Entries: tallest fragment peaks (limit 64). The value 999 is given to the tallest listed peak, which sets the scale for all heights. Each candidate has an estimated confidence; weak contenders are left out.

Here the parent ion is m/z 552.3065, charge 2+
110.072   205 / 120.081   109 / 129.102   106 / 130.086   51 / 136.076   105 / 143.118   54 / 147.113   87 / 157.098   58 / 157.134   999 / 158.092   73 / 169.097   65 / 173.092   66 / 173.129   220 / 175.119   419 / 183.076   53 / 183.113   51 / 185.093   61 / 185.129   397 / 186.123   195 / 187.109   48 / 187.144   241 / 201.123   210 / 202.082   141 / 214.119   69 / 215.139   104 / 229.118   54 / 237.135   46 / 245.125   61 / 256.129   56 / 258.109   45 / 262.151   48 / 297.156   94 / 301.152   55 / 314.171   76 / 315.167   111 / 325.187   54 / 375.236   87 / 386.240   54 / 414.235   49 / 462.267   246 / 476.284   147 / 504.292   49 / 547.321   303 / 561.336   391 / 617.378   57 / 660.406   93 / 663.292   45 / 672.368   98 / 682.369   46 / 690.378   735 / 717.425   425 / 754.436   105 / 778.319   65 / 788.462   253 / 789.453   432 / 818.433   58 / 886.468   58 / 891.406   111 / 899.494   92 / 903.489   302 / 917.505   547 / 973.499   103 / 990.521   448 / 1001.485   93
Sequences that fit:
- ISNVEVSLSR (confident, 99%)
Mods: none
Chemical formula: C46H82N14O17
Calculated monoisotopic mass: 1102.5982 Da
Matched intensity: 47%
Bond coverage: 9 of 9
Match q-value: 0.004
Peptide ends: one end was not made by the enzyme
Assignments: y6 at 690.378; y9 at 990.521; y7 at 789.453; y1 at 175.119; y5 at 561.336; y8 at 903.489; y4 at 462.267; a2 at 173.129; b2 at 201.123; int NV-CO at 186.123; int SN at 202.082; b3 at 315.167; y9-NH3 at 973.499; y6-H2O at 672.368; b3-H2O at 297.156; y3 at 375.236; y1-NH3 at 158.092; int NV at 214.119; int VS-H2O at 169.097; y2-NH3 at 245.125; y8-NH3 at 886.468; int SNV at 301.152; int VE at 229.118; a4 at 386.240; b2-H2O at 183.113; b4 at 414.235; int VS at 187.109; y2 at 262.151

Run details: The study covers Spodoptera frugiperda and Trichoplusia ni. The sample: strain: Sf21; material: cells; extract: tryptic peptides, high pH reversed-phase prefractionated; method: MaxQuant Andromeda peak list, HCD FTMS. The digesting enzyme was trypsin. Multiply charged fragments may be listed at their singly charged m/z, since the data were charge-deconvoluted.